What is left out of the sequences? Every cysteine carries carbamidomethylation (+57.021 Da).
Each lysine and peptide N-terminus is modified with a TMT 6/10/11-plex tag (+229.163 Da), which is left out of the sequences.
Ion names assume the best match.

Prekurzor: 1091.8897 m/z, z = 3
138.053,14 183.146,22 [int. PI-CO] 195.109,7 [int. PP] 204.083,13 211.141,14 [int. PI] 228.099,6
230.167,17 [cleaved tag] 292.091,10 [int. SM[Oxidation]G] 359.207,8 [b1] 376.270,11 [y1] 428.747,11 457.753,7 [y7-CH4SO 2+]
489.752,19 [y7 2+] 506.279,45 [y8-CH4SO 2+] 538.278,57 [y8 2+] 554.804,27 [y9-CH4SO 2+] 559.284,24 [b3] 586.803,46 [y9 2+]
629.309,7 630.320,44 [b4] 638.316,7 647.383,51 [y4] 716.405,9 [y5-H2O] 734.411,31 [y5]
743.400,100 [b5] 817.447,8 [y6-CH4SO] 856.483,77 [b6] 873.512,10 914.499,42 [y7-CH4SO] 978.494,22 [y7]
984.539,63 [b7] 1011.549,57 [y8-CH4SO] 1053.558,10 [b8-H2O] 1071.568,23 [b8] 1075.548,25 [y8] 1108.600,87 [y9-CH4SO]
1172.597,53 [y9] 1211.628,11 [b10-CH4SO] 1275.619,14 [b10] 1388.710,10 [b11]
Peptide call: EAEALLQSM[Oxidation]GLTTDSPIVPPPM[Oxidation]SPSSK
Assignment confidence: secure, 99%
Chemical formula: C136[13C]8H239N31[15N]2O48S2 | Calculated monoisotopic mass: 3272.6926 Da | Precursor error: -13.8 ppm | Intensity explained: 94% | Cleavages seen: 15 of 26 | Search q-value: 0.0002 | Species: Mus musculus | Residues the ladder does not order: A2-E3, M9-G10, T12-V18, P21-M22, P24-S26

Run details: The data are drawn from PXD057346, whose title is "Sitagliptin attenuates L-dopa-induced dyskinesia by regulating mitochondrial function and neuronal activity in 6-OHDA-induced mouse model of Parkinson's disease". This sample is of Mus musculus origin. The sample: run type: fraction series; material: striatum; mixed conditions: vehicle + L-dopa and sitagliptin + L-dopa; fraction: fraction 11. The protein sample was treated with trypsin for digestion. Acquisition details: instrument Orbitrap Exploris 240, fragmentation HCD.